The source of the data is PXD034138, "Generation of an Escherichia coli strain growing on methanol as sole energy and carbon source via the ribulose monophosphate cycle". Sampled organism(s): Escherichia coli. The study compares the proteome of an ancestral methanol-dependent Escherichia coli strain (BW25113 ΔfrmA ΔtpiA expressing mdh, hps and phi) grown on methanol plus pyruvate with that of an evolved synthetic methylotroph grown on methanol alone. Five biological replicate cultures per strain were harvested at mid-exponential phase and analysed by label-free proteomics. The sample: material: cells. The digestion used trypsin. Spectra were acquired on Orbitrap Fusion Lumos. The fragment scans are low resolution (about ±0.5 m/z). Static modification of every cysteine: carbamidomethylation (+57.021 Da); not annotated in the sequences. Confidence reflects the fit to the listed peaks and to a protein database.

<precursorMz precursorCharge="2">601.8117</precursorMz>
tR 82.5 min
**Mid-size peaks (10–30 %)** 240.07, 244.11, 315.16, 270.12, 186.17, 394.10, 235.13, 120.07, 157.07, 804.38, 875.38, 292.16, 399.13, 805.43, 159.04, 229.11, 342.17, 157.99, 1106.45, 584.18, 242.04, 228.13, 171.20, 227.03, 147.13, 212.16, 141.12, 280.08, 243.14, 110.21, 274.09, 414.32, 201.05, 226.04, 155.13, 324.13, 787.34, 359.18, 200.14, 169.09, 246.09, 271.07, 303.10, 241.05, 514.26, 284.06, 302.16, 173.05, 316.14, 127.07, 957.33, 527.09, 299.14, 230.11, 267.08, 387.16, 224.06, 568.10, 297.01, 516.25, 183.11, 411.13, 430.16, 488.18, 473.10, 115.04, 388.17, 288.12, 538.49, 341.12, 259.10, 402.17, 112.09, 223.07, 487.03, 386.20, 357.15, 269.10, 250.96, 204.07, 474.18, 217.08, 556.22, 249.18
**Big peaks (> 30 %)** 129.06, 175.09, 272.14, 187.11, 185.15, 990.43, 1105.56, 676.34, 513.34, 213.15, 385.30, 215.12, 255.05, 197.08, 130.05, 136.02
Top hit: PDGEQYKLPR
Posterior probability: 0.99
Alternatives: none found
Modifications: none
Mass error: -0.2 ppm
Explained intensity: 31%
Cleavages seen: 9 of 9
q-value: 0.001
Organism: Escherichia coli
Observed mass: 1201.609 Da
Order not fixed by the main ion series: none
Fragment assignments:
- 175.09: y1 +R
- 272.14: y2 +P
- 385.30: y3 +L
- 513.34: y4 +K
- 676.34: y5 +Y
- 804.38: y6 +Q
- 990.43: y8 +GE
- 1105.56: y9 +D
- 213.15: b2 +PD
- 270.12: b3 +G
- 399.13: b4 +E
- 157.07: y1-H2O
- 185.15: a2
- 242.04: a3
- 136.02: immonium Y
- 386.20: y3 13C
- 514.26: y4 13C
- 1106.45: y9 13C